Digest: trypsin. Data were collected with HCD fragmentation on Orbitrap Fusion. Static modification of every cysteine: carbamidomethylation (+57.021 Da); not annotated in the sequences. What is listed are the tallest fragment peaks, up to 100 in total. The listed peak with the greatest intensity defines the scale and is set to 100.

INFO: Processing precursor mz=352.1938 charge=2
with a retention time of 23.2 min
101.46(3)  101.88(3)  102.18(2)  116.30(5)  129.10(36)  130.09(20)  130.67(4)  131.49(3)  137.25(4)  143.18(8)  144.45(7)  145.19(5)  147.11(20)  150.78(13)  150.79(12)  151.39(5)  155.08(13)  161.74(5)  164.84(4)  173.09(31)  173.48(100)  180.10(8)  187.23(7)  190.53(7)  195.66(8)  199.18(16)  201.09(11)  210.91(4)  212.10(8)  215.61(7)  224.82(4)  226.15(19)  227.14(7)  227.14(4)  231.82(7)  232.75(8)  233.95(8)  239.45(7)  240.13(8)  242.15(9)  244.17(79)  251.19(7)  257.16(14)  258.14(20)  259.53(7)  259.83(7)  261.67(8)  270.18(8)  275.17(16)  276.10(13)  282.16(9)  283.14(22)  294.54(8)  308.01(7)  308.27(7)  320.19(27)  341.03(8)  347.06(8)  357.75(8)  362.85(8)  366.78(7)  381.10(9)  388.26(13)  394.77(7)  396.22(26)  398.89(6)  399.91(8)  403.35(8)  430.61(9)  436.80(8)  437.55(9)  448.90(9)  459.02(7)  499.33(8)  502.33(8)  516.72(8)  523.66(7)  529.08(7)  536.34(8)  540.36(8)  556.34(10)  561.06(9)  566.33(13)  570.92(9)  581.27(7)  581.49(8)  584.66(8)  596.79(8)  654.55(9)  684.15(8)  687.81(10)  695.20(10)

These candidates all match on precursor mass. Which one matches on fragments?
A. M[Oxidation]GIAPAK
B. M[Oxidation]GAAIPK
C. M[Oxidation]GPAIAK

(B)
The number of matched b and y ions is 3 for A, 5 for B and 3 for C.

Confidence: confident, 99%
Peak identities: 129.10 y1-H2O | 130.09 y1-NH3 | 147.11 y1 | 212.10 b3-CH4SO | 226.15 y2-H2O | 227.14 y2-NH3 | 244.17 y2 | 276.10 b3 | 283.14 b4-CH4SO | 320.19 precursor-CH4SO²⁺ | 396.22 b5-CH4SO | 499.33 y5 | 556.34 y6